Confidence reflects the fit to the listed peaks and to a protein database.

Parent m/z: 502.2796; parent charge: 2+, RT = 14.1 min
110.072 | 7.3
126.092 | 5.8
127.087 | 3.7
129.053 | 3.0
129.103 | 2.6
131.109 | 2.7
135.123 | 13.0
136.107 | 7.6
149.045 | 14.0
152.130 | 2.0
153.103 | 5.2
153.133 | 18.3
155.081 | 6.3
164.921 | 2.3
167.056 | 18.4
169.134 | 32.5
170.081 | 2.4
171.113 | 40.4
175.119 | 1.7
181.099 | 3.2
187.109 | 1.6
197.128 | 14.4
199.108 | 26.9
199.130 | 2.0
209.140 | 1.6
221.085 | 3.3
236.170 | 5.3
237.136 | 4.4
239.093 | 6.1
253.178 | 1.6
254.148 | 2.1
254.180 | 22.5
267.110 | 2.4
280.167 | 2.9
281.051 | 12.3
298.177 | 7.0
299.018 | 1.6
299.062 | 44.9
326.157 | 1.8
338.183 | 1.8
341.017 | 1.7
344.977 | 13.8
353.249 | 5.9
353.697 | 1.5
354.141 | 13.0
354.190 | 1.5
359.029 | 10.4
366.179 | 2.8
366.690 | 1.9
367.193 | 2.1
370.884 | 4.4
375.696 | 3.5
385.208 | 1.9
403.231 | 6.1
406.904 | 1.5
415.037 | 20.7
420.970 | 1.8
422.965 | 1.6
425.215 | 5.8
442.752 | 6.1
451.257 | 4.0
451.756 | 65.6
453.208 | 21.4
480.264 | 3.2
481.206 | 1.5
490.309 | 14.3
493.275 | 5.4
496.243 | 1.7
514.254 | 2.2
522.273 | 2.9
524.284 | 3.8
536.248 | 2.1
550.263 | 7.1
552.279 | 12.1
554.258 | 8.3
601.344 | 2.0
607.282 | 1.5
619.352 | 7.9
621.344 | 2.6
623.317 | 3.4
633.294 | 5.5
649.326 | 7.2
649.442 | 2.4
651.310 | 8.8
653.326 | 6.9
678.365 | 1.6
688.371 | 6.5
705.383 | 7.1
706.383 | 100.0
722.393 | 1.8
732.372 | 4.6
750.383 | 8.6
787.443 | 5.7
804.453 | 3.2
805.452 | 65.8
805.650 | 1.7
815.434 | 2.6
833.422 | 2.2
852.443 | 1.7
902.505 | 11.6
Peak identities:
y1: 153.133
y2: 254.180
y3: 353.249
y4: 490.309
y5: 619.352
y6: 706.383
y6 2+: 353.697
y7: 805.452
y7 2+: 403.231
y8: 902.505
y8 2+: 451.756
b2: 199.108
b3: 298.177
b4: 385.208
b5: 514.254
b6: 651.310
b6 2+: 326.157
b7: 750.383
b7 2+: 375.696
y1-H2O: 135.123
y1-NH3: 136.107
y2-H2O: 236.170
y5-H2O: 601.344
y6-H2O: 688.371
y7-H2O: 787.443
y8-H2O 2+: 442.752
b2-H2O: 181.099
b3-H2O: 280.167
b4-H2O: 367.193
b5-H2O: 496.243
b6-H2O: 633.294
b7-H2O: 732.372
b7-H2O 2+: 366.690
b8-H2O: 833.422
a2: 171.113
a6: 623.317
parent-H2O 2+: 493.275
internal-PV-CO: 169.134
internal-VS: 187.109
internal-PV: 197.128
internal-HV-CO: 209.140
internal-HV: 237.136
internal-EH: 267.110
internal-HVT: 338.183
internal-SEH: 354.141
internal-EHV: 366.179
internal-VSEH: 453.208
internal-PVSEH: 550.263
immonium H: 110.072
Rank 1: TPVSEHVTK[Label:13C(6)] [very high]
Chemical formula: C37[13C]6H72N12O15 | Calculated monoisotopic mass: 1002.5441 Da | Error: +0.5 ppm | From protein: Albumin (Alb, P07724) | Precursor neutral mass: 1002.545 Da

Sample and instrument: This one is from Mus musculus. Sample conditions: material: liver; genotype: Acsf3 knockdown (sh-Acsf3); time: 21 hour; extract: anti-malonyl-lysine antibody enrichment; spike-in: heavy SILAC liver reference mix. The digestion used trypsin. Run on Orbitrap Exploris 480, fragmented with HCD.